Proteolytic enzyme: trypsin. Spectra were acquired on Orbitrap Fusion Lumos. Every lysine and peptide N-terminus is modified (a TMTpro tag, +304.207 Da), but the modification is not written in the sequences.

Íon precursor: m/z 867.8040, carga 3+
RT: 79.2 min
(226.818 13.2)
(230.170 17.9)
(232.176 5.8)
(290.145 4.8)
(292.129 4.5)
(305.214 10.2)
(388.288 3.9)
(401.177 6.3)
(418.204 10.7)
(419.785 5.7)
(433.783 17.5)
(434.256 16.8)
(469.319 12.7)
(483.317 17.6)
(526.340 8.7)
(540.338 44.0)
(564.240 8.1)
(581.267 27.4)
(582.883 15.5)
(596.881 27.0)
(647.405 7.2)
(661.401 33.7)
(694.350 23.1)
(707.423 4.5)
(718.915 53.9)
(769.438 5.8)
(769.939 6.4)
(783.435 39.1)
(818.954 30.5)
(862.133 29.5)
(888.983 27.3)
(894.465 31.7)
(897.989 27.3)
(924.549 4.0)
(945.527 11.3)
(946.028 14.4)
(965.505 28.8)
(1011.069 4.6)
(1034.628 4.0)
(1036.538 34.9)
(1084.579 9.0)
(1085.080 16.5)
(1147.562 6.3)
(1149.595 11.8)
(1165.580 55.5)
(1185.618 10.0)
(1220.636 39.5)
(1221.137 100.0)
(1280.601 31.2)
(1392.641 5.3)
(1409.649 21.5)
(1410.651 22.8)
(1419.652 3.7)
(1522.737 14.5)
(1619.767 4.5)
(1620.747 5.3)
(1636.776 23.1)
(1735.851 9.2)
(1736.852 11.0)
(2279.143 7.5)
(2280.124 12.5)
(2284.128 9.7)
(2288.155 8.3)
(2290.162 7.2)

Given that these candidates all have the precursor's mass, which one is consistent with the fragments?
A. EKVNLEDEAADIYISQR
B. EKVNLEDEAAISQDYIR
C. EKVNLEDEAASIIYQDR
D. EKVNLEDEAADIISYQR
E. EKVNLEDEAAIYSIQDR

It is C, EKVNLEDEAASIIYQDR. Matched b and y ions per candidate: 19 for A, 20 for B, 25 for C, 19 for D and 21 for E.

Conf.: 99%
Interpreted peaks:
- 290.145: y2
- 292.129: int. YQ
- 305.214: whole tag
- 401.177: y3-NH3
- 418.204: y3
- 433.783: b2²⁺
- 434.256: b1
- 483.317: b3²⁺
- 540.338: b4²⁺
- 564.240: y4-NH3
- 581.267: y4
- 596.881: b5²⁺
- 661.401: b6²⁺
- 694.350: y5
- 718.915: b7²⁺
- 783.435: b8²⁺
- 818.954: b9²⁺
- 862.133: p-NH3³⁺
- 888.983: b11-H2O²⁺
- 894.465: y7
- 897.989: b11²⁺
- 945.527: b12-H2O²⁺
- 946.028: b12-H2O²⁺ iso1
- 965.505: y8
- 1011.069: b13²⁺
- 1036.538: y9
- 1084.579: y16²⁺
- 1085.080: y16²⁺ iso1
- 1147.562: y10-H2O
- 1165.580: y10
- 1280.601: y11
- 1409.649: y12
- 1410.651: y12 iso1
- 1522.737: y13
- 1636.776: y14
- 1735.851: y15
- 1736.852: y15 iso1